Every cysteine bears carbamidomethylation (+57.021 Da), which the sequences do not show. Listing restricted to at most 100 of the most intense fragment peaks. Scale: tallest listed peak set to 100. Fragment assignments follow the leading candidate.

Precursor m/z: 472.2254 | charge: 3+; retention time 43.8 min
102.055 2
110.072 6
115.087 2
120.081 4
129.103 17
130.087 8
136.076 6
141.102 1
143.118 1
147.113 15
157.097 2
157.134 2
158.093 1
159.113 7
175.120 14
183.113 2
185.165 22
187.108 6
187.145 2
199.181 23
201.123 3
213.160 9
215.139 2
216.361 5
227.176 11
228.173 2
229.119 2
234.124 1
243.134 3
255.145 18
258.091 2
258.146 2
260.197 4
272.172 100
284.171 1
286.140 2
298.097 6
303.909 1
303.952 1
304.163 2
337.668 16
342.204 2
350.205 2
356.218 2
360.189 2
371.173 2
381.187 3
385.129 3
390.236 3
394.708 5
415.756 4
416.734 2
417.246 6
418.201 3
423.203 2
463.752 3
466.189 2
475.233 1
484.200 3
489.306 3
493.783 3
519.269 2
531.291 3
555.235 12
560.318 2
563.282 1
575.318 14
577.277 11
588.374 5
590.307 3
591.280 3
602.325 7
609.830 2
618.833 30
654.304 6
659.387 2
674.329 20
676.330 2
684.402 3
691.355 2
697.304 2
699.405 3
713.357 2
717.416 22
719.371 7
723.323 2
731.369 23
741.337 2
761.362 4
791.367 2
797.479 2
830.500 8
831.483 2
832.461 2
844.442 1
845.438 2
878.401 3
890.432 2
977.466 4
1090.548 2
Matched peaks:
immonium E: 102.06
immonium H: 110.07
y1-NH3: 158.09
y1: 175.12
b2: 298.10
y2: 304.16
y5^2: 337.67
b7^2: 371.17
y6^2: 381.19
b3: 385.13
y3: 417.25
b4-H2O: 466.19
b4: 484.20
b5: 555.24
y4: 577.28
b6: 654.30
y5: 674.33
b7-H2O: 723.32
b7: 741.34
y6: 761.36
Assignment: CHSVAVSPCIER
Confidence in the match: 99%
Not ruled out: nothing close
PTMs: only the fixed ones; Molecular formula: C57H95N19O19S2; Share of listed intensity explained: 20%; Protein match: N-myc-interactor (Nmi, O35309); Protein positions: 231-242; Protein's organism: Mus musculus; Observed mass: 1413.654 Da
Looks chimeric with: LVEAIQDR [z=2] - b2 213.16, b3 342.20, y4 531.29, y5 602.33, y6 731.37

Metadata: The sample is from Mus musculus. The sample: genotype: wild type; health: healthy. The peptides come from proteins digested with trypsin. The instrument was Q Exactive HF-X, and the fragmentation method was HCD.